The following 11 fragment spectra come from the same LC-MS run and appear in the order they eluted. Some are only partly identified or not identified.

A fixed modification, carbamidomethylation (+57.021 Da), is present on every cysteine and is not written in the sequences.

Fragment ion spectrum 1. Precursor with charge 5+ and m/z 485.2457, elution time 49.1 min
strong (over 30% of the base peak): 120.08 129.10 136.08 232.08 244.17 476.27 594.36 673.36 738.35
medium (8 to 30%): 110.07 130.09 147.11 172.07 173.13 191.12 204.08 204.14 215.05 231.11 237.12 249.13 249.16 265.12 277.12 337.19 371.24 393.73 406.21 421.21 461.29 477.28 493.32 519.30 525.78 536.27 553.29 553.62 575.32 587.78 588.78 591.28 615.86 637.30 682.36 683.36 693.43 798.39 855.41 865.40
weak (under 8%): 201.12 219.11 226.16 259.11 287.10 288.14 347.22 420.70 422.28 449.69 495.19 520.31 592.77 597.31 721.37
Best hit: ATVHDNKDGTYAVTYIPDKTGR - low, 60%
Assigned peaks: 461.29 is y4; 673.36 is y6; 337.19 is y6^2; 393.73 is y7^2; 525.78 is y9^2; 575.32 is y10^2; 637.30 is b12^2; 683.36 is y12-18^2; 592.77 is b11-18^2; 244.17 is a3; 110.07 is H immonium; 136.08 is Y immonium
Probable co-eluting peptide: NGDYLCVK (2+), giving 147.11 is y1; 172.07 is b2; 287.10 is b3; 406.21 is y3; 519.30 is y4; 682.36 is y5

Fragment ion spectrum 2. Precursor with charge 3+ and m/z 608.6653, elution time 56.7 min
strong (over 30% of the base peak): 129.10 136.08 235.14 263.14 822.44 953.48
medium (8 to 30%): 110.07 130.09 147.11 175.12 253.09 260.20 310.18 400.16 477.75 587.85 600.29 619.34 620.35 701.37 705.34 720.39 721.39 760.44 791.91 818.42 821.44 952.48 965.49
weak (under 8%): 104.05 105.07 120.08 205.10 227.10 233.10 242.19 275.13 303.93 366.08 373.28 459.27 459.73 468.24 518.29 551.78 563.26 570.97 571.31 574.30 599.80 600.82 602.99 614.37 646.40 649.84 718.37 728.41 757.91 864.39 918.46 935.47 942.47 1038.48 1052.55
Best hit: LKFHTSRPESFAIYK - high, 99%
Error: +0.6 ppm
Assigned peaks: 147.11 is y1; 310.18 is y2; 477.75 is y8^2; 649.84 is y11^2; 718.37 is y12^2; 791.91 is y13^2; 570.97 is y14^3; 242.19 is b2; 701.37 is b12^2; 757.91 is b13^2; 129.10 is y1-18; 130.09 is y1-17; 602.99 is precursor-17^3; 110.07 is H immonium; 120.08 is F immonium; 136.08 is Y immonium; 571.31 is y14^3 isotope
Probable co-eluting peptide: YVMTTTTLER (2+), giving 175.12 is y1; 263.14 is b2; 518.29 is y4; 619.34 is y5; 720.39 is y6; 821.44 is y7; 952.48 is y8

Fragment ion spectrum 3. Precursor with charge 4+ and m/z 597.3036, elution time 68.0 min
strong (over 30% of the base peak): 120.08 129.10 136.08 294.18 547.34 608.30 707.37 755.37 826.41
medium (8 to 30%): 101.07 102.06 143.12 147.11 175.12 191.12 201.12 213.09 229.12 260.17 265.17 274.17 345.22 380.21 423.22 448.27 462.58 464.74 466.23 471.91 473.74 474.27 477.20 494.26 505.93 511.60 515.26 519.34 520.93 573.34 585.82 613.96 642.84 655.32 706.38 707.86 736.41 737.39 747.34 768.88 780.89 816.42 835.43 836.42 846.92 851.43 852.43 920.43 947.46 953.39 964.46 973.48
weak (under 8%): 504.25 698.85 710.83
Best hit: RYKVPDGKPENEFAFNAEFK - high, 99%
Error: +4.2 ppm
Assigned peaks: 147.11 is y1; 294.18 is y2; 423.22 is y3; 494.26 is y4; 608.30 is y5; 755.37 is y6; 826.41 is y7; 973.48 is y8; 920.43 is y16^2; 613.96 is y16^3; 448.27 is b3; 547.34 is b4; 274.17 is b4^2; 380.21 is b6^2; 585.82 is b10^2; 642.84 is b11^2; 707.37 is b12^2; 471.91 is b12^3; 780.89 is b13^2; 520.93 is b13^3; 816.42 is b14^2; 655.32 is b17^3; 129.10 is y1-18; 265.17 is b4-18^2; 698.85 is b12-17^2; 519.34 is a4; 213.09 is internal PD; 102.06 is E immonium; 120.08 is F immonium; 136.08 is Y immonium
Probable co-eluting peptide: NKDQGTYEDYVEGLR (3+), giving 175.12 is y1; 345.22 is y3; 474.27 is y4; 573.34 is y5; 851.43 is y7

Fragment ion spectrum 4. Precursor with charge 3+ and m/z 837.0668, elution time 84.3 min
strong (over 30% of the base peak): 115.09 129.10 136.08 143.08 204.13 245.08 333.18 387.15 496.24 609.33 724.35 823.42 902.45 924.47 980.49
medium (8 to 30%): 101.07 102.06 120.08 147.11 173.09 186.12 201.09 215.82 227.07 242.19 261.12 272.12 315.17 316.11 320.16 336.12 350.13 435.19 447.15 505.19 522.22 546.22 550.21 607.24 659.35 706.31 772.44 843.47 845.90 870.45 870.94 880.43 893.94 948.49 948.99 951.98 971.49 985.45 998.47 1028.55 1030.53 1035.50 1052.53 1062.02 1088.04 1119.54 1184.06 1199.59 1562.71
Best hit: AAEDYGVIKTDM[Oxidation]FQTVDLYEGK - high, 99%
Error: +2.2 ppm
Assigned peaks: 147.11 is y1; 204.13 is y2; 333.18 is y3; 496.24 is y4; 609.33 is y5; 724.35 is y6; 823.42 is y7; 924.47 is y8; 1052.53 is y9; 1199.59 is y10; 1562.71 is y13; 845.90 is y14^2; 902.45 is y15^2; 951.98 is y16^2; 980.49 is y17^2; 1062.02 is y18^2; 1119.54 is y19^2; 1184.06 is y20^2; 143.08 is b2; 272.12 is b3; 387.15 is b4; 550.21 is b5; 607.24 is b6; 706.31 is b7; 129.10 is y1-18; 186.12 is y2-18; 315.17 is y3-18; 1035.50 is y9-17; 870.45 is y15-64^2; 893.94 is y15-17^2; 948.49 is y17-64^2; 971.49 is y17-18^2; 1030.53 is b10-18; 998.47 is b18-18^2; 115.09 is a2; 522.22 is a5; 173.09 is internal AE-28; 201.09 is internal AE; 227.07 is internal ED-18; 242.19 is internal IK; 245.08 is internal ED; 316.11 is internal AED; 320.16 is internal YGV; 336.12 is internal DYG; 350.13 is internal YEG; 435.19 is internal DYGV; 101.07 is Q immonium; 102.06 is E immonium; 120.08 is F immonium; 136.08 is Y immonium; 870.94 is y15-64^2 isotope; 948.99 is y17-64^2 isotope

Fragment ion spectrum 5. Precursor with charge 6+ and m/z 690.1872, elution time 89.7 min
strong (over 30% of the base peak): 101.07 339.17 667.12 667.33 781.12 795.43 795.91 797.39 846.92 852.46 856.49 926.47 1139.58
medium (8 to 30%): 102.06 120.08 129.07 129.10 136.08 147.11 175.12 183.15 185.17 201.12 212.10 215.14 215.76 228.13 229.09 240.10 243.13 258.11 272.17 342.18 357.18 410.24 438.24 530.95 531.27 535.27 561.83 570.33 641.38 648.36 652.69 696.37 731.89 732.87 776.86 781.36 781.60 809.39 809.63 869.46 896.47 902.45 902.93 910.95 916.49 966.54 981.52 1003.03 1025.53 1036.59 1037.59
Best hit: KVHEEEIRELQAQLQEQQVQVEMDM[Oxidation]SKPDLTAALR - low, 55%; alternatively KVHEEEIRELQAQLQEQQVQVEM[Oxidation]DMSKPDLTAALR - very low, 35%
Assigned peaks, taking the likeliest candidate: 175.12 is y1; 856.49 is y8; 732.87 is y13^2; 797.39 is y14^2; 846.92 is y15^2; 910.95 is y16^2; 696.37 is b11^2; 731.89 is b12^2; 795.91 is b13^2; 530.95 is b13^3; 852.46 is b14^2; 916.49 is b15^2; 902.45 is y16-17^2; 339.17 is internal QVE-18; 357.18 is internal QVE; 101.07 is Q immonium; 102.06 is E immonium

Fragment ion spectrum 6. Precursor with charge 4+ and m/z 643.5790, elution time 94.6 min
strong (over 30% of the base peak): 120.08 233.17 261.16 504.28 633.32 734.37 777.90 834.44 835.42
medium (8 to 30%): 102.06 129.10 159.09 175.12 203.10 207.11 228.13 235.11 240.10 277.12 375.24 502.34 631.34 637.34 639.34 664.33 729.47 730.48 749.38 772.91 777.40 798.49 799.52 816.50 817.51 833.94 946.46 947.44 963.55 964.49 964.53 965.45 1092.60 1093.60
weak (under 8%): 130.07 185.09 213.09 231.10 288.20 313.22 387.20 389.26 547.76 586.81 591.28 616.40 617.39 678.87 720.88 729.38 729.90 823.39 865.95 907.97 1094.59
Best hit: QQLDELNWSTALAEGERDALRR - fairly high, 90%
Error: +1.2 ppm
Assigned peaks: 175.12 is y1; 586.81 is y10^2; 678.87 is y12^2; 772.91 is y14^2; 865.95 is y15^2; 720.88 is y13-17^2; 240.10 is b2-17; 823.39 is b7-18; 102.06 is E immonium; 159.09 is W immonium
Probable co-eluting peptide: KLFIGGLSFETTEESLR (3+), giving 288.20 is y2; 375.24 is y3; 389.26 is b3; 502.34 is b4; 504.28 is y4; 633.32 is y5; 734.37 is y6; 816.50 is b8; 835.42 is y7

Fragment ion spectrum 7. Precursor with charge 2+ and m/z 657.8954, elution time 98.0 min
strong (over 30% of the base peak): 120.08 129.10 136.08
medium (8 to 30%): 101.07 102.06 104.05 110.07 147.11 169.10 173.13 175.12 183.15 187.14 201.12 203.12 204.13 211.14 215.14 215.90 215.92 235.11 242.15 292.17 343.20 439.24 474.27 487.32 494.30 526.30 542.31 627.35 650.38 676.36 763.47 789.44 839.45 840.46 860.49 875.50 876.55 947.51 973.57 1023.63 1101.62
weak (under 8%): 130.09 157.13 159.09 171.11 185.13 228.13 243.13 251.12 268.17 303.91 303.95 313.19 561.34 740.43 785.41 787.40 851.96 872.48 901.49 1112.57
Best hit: YKFILYGLIGK - high, 99%
Error: +1.1 ppm
Assigned peaks: 147.11 is y1; 204.13 is y2; 487.32 is y5; 650.38 is y6; 763.47 is y7; 876.55 is y8; 1023.63 is y9; 292.17 is b2; 439.24 is b3; 129.10 is y1-18; 130.09 is y1-17; 120.08 is F immonium; 136.08 is Y immonium

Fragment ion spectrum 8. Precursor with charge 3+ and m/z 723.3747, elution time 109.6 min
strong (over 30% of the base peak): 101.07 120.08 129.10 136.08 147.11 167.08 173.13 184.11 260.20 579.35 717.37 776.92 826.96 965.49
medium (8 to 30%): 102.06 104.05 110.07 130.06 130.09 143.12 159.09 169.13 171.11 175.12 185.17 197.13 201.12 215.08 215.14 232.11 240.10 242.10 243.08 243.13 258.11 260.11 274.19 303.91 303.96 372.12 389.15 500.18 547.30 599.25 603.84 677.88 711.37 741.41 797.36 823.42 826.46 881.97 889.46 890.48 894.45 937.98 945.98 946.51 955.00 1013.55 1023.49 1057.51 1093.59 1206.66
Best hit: QMEQVAQFLKAAEDYGVIK - high, 99%
Error: +1.8 ppm
Assigned peaks: 147.11 is y1; 260.20 is y2; 579.35 is y5; 823.42 is y7; 894.45 is y8; 965.49 is y9; 1093.59 is y10; 547.30 is y10^2; 1206.66 is y11; 603.84 is y11^2; 741.41 is y13^2; 776.92 is y14^2; 826.46 is y15^2; 890.48 is y16^2; 955.00 is y17^2; 260.11 is b2; 389.15 is b3; 129.10 is y1-18; 130.09 is y1-17; 881.97 is y16-17^2; 946.51 is y17-17^2; 242.10 is b2-18; 243.08 is b2-17; 372.12 is b3-17; 500.18 is b4-17; 599.25 is b5-17; 797.36 is b7-18; 1057.51 is b9-18; 101.07 is a1; 232.11 is a2; 717.37 is precursor-18^3; 143.12 is internal VA-28; 171.11 is internal VA; 240.10 is internal EQ-18; 258.11 is internal EQ; 102.06 is E immonium; 104.05 is M immonium; 120.08 is F immonium; 136.08 is Y immonium; 826.96 is y15^2 isotope

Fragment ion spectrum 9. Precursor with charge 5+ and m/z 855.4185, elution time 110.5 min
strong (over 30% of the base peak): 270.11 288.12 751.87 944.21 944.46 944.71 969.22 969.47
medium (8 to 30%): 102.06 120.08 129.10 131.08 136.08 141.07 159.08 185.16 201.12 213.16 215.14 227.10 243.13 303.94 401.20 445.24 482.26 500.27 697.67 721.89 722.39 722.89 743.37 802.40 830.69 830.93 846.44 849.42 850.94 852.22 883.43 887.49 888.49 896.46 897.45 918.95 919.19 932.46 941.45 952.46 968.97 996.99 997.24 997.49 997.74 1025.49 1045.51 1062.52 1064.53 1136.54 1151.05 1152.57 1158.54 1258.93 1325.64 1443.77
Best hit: GTELVTSLTSVLHDDKEFPNPEVFDPGHFLDENGNFKK - fairly high, 90%
Error: -2.1 ppm
Assigned peaks: 1064.53 is y9; 751.87 is y13^2; 932.46 is y16^2; 996.99 is y17^2; 1045.51 is y18^2; 1151.05 is y20^2; 1062.52 is y27^3; 159.08 is b2; 288.12 is b3; 401.20 is b4; 500.27 is b5; 129.10 is y1-18; 743.37 is y13-17^2; 141.07 is b2-18; 270.11 is b3-18; 482.26 is b5-18; 131.08 is a2; 102.06 is E immonium; 120.08 is F immonium

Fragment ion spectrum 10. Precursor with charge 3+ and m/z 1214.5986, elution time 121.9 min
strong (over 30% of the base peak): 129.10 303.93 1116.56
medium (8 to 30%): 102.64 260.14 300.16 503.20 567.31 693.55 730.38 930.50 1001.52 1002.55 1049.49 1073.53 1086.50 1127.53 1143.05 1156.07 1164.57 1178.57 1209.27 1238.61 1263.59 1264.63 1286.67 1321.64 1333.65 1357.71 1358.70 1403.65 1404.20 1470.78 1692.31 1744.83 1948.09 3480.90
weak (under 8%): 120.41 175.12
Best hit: MKPEFESAAEVLHGDAESSGVLAAVDATVNEALAGR - fairly high, 90%
Error: +1.7 ppm
Assigned peaks: 175.12 is y1; 730.38 is y7; 930.50 is y9; 1001.52 is y10; 1116.56 is y11; 1286.67 is y13; 1357.71 is y14; 1470.78 is y15; 260.14 is b2; 1086.50 is b21^2; 1143.05 is b22^2; 1178.57 is b23^2; 1263.59 is b25^2; 300.16 is y6-17^2

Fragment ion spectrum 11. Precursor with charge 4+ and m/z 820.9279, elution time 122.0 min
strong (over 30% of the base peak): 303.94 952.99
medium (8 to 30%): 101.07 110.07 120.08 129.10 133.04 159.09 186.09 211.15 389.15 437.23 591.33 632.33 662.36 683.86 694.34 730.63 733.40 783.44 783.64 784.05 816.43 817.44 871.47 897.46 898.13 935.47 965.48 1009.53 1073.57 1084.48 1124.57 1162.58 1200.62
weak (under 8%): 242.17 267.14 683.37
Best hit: IWHPNISSVTGAICLDILKDQWAAAMTLR - fairly high, 90%
Error: -2.2 ppm
Assigned peaks: 591.33 is y5; 662.36 is y6; 733.40 is y7; 1162.58 is y10; 816.43 is y14^2; 952.99 is y16^2; 1009.53 is y17^2; 1073.57 is y19^2; 437.23 is b3; 935.47 is b8; 632.33 is b12^2; 897.46 is b24^3; 389.15 is internal CLD; 101.07 is Q immonium; 110.07 is H immonium; 133.04 is C(cam) immonium; 159.09 is W immonium

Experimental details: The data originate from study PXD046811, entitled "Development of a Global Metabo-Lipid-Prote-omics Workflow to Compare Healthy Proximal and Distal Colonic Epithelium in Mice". Organism of origin: Mus musculus. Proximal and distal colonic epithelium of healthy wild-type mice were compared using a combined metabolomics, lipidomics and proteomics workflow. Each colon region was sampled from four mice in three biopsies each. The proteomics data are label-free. Conditions of this sample: genotype: wild type; health: healthy. The sample was digested using trypsin. Spectra from Q Exactive HF-X, fragmentation method HCD.